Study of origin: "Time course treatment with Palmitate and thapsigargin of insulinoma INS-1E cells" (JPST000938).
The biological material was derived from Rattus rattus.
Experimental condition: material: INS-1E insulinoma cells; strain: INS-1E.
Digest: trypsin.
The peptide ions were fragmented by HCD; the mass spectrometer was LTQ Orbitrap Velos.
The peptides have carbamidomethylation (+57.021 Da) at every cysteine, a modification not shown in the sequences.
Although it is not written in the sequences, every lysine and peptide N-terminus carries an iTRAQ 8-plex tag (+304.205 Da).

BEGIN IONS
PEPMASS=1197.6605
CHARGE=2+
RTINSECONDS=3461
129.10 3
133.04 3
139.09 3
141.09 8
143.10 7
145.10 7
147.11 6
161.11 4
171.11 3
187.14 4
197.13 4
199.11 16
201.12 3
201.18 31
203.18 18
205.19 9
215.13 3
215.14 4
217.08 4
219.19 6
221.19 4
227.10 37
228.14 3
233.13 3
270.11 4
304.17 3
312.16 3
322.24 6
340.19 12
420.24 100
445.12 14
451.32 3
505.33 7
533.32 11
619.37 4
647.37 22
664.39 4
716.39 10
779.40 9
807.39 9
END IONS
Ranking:
* DLNCVPEIADTLGAVAK, probability 0.90
Modifications: only the fixed ones
Elemental formula: C90[13C]14H176N26[15N]2O33S
Precursor mass error: -0.9 ppm
Backbone bonds with an ion: 5 of 16
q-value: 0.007
Measured neutral mass: 2393.306 Da
Residues the ladder does not order: V5-A16
Assignments: imm. C(cam) 133.04, int(GAV) 228.14, int(PEI) 340.19, b1 420.24, y1 451.32, a2 505.33, b2 533.32, a3 619.37, b3 647.37, a4 779.40, b4 807.39